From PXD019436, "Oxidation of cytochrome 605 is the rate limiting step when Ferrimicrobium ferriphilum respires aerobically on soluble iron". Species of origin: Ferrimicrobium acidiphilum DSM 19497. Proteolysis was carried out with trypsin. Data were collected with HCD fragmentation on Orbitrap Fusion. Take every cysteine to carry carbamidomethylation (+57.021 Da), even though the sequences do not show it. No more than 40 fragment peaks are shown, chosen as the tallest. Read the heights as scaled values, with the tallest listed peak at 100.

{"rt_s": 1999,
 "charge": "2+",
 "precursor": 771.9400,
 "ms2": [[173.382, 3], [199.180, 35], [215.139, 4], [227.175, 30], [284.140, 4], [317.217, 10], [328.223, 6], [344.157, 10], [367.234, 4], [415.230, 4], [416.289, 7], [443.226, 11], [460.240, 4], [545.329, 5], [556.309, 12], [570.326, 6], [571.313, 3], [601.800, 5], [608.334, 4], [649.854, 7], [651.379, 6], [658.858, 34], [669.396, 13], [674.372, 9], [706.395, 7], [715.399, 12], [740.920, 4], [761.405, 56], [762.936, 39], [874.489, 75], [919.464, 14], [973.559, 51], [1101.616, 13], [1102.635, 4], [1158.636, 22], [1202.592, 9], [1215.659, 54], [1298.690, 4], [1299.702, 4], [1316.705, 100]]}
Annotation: y3 317.217, y4 416.289, y5 545.329, y6 674.372, y7 761.405, y8 874.489, y9 973.559, y10 1101.616, y11 1158.636, y12 1215.659, y12++ 608.334, y13 1316.705, y13++ 658.858, y14++ 715.399, b2 227.175, b3 328.223, b6 570.326, b7 669.396, y11-NH3++ 571.313, y13-H2O 1298.690, y13-H2O++ 649.854, y14-H2O++ 706.395, b4-H2O 367.234, b7-H2O 651.379, a2 199.180, p-H2O++ 762.936, internal LT 215.139, internal TGGQ 344.157, y13-H2O isotope 1299.702
Candidate peptides:
1. ILTGGQVISEEVGLK | 99%
Formula: C68H119N17O23 | Precursor error: -0.7 ppm | Matched intensity: 90% | Bonds covered: 12 of 14 | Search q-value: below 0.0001 | Taxon: Ferrimicrobium acidiphilum | Neutral mass: 1541.865 Da | Termini: one end was not made by the enzyme | Order taken from the database: G13-K15